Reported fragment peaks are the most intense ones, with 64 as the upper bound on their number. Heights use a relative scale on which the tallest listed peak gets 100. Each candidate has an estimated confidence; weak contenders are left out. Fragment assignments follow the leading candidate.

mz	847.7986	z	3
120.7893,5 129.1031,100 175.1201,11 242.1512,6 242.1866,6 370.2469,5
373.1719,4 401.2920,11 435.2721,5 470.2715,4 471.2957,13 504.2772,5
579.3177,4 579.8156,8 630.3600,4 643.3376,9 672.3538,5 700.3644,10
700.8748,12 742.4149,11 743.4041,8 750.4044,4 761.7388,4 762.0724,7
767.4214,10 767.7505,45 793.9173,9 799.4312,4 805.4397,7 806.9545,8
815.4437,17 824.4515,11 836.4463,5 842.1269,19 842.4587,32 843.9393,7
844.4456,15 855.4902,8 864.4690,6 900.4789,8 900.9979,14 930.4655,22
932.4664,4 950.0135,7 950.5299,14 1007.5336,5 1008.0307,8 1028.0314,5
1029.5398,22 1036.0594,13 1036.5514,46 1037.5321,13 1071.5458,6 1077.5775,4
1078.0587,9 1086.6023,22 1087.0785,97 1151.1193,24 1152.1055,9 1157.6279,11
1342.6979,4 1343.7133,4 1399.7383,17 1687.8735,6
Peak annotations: [(175.1201, "y1+"), (401.2920, "y3+"), (630.3600, "y5+"), (815.4437, "y7+"), (930.4655, "y8+"), (1029.5398, "y9+"), (1157.6279, "y10+"), (579.3177, "y10++"), (1342.6979, "y12+"), (1399.7383, "y13+"), (700.3644, "y13++"), (843.9393, "y16++"), (900.4789, "y17++"), (950.0135, "y18++"), (1007.5336, "y19++"), (1036.0594, "y20++"), (242.1512, "b3+"), (370.2469, "b4+"), (471.2957, "b5+"), (643.3376, "b7+"), (742.4149, "b8+"), (855.4902, "b9+"), (1077.5775, "y21-H2O++"), (1078.0587, "y21-NH3++"), (842.1269, "parent-NH3+++"), (373.1719, "internal TGDV"), (842.4587, "parent-NH3+++ isotope"), (1008.0307, "y19++ isotope")]
Proposed peptide: AGIKTGDVITSVGGQKVDNANDLLR 0.99
PTMs: none
Formula: C107H185N33O38
Bonds covered: 16 of 24
Protein: Probable periplasmic serine endoprotease DegP-like (C3Y92_07075, A0A4P6HKI1)
Residues: 309-333
Neutral mass: 2540.374 Da
Order not fixed by the main ion series: A1-I3, T10-V12, G14-Q15, N19-A20, N21-D22

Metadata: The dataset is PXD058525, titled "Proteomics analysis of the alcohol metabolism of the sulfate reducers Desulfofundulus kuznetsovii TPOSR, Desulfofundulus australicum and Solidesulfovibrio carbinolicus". The sample: material: cells; genotype: wild type; treatment: electron donor: ethanol; dose: 20 mM; medium: sulfate basal medium with cobalt and vitamin B12; time: mid-exponential phase. Digestion was done with trypsin. The instrument in this experiment was Orbitrap Exploris 480; ions were fragmented by HCD.